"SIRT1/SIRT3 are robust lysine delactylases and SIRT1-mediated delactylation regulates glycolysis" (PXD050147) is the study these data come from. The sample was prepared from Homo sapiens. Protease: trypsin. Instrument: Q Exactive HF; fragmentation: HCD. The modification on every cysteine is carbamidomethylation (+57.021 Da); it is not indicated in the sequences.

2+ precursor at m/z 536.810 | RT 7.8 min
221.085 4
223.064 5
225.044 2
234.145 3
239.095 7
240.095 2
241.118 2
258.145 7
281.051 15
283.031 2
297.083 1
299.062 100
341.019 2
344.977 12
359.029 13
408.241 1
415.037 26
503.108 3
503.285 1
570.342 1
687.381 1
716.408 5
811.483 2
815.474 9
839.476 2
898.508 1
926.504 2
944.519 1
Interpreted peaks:
- y2+, 234.15
- y5+, 503.29
- y7+, 716.41
- y8+, 815.47
- y8++, 408.24
- b2+, 258.15
- b5+, 570.34
- b8+, 839.48
- b9+, 926.50
- b2-NH3+, 241.12
- a8+, 811.48
- a9+, 898.51
Peptide: GK[Lactyl]VGRPTASK - outside chance, 35%